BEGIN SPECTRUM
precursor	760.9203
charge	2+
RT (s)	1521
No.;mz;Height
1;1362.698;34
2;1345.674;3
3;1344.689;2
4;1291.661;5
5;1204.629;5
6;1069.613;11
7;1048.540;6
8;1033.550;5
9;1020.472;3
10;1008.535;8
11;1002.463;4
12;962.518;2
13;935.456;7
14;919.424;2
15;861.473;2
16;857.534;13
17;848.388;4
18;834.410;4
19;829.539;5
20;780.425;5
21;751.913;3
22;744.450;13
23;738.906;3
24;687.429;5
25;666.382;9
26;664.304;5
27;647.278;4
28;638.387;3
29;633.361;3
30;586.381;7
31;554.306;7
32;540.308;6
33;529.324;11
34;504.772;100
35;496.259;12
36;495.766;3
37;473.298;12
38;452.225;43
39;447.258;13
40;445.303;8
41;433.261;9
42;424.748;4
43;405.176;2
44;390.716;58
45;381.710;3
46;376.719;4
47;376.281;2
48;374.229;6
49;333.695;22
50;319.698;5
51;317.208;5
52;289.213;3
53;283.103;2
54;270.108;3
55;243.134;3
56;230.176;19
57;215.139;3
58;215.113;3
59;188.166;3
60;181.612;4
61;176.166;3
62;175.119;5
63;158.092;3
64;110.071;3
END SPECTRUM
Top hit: [TMT6plex]-SGVLTGLPDGYGR (0.99)
Formula: C64[13C]4H110N17[15N]O21; Calculated mass: 1519.8197 Da; Protein: PFL-like enzyme TdcE (tdcE, P42632); Residues: 167-179; Organism: Escherichia coli
Fragment annotation:
y4	452.225
b6	744.450
b7	857.534
b3	473.298
b9	1069.613
a3	445.303
b4	586.381
y9	935.456
b2	374.229
y10	1048.540
y6	664.304
b5	687.429
y1	175.119
a7	829.539
b1	317.208
y12	1204.629
y8	834.410
y6-NH3	647.278
p-H2O++	751.913
internal PDG	270.108
y2-NH3	215.113
y1-NH3	158.092

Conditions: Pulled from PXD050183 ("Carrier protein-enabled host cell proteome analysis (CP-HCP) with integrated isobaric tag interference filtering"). The analysed material came from Escherichia coli. The enzyme used for digestion was trypsin. Recorded with HCD fragmentation (instrument: Orbitrap Fusion).